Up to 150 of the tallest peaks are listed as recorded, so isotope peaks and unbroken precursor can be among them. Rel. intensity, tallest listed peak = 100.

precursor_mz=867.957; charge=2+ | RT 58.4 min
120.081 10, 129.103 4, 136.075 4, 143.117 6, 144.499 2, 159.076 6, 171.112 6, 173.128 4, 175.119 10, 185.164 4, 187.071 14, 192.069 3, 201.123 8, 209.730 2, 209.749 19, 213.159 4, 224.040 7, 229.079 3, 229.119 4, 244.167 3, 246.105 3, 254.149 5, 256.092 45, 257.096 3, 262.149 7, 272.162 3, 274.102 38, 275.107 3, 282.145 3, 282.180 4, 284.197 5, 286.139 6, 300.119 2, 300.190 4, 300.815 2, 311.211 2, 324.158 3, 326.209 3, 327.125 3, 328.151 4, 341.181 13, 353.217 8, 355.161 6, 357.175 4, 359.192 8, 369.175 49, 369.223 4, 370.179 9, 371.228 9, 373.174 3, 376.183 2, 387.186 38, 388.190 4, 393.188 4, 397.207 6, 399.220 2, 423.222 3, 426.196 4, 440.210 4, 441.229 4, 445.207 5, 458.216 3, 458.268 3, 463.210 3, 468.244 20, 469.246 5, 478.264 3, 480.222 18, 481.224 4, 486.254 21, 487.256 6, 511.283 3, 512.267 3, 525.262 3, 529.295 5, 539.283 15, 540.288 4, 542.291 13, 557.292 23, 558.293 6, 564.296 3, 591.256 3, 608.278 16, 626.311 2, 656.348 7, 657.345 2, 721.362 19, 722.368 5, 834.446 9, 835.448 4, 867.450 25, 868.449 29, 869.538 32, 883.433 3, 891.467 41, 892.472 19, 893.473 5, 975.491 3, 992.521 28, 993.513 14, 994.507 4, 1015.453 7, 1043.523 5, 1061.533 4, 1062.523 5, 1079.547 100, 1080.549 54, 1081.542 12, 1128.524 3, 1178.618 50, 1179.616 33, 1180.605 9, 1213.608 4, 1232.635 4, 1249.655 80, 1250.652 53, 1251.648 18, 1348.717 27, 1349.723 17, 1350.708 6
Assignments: 175.119 [y1] | 262.149 [y2] | 393.188 [y3] | 480.222 [y4] | 608.278 [y5] | 721.362 [y6] | 834.446 [y7] | 891.467 [y8] | 992.521 [y9] | 1079.547 [y10] | 1178.618 [y11] | 1249.655 [y12] | 1348.717 [y13] | 187.071 [b2] | 274.102 [b3] | 387.186 [b4] | 486.254 [b5] | 557.292 [b6] | 591.256 [y5-NH3] | 975.491 [y9-NH3] | 1061.533 [y10-H2O] | 1062.523 [y10-NH3] | 1232.635 [y12-NH3] | 256.092 [b3-H2O] | 369.175 [b4-H2O] | 468.244 [b5-H2O] | 539.283 [b6-H2O] | 159.076 [a2] | 246.105 [a3] | 359.192 [a4] | 529.295 [a6] | 143.117 [VA-CO internal] | 171.112 [VA internal] | 173.128 [SL-CO internal] | 185.164 [LV-CO internal] | 201.123 [SL internal] | 213.159 [LV internal] | 254.149 [ASL-H2O internal] | 272.162 [ASL internal] | 282.180 [SLV-H2O internal] | 284.197 [LVA internal] | 300.190 [SLV internal] | 371.228 [ASLV internal] | 257.096 [b3-H2O+i] | 275.107 [b3+i] | 370.179 [b4-H2O+i] | 388.190 [b4+i] | 469.246 [b5-H2O+i] | 481.224 [y4+i] | 487.256 [b5+i] | 540.288 [b6-H2O+i] | 558.293 [b6+i] | 722.368 [y6+i] | 835.448 [y7+i] | 892.472 [y8+i] | 893.473 [y8+2i] | 1080.549 [y10+i] | 1179.616 [y11+i] | 1250.652 [y12+i] | 1251.648 [y12+2i] | 1349.723 [y13+i]
Putative IDs: {"DASLVAVSTGLLQSMSR": "firm"}
Modifications: none
Chemical formula: C72H127N21O26S
Calculated monoisotopic mass: 1733.8982 Da
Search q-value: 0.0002
Observed mass: 1733.899 Da

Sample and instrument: Digestion: trypsin. The peptides were measured on Q Exactive HF.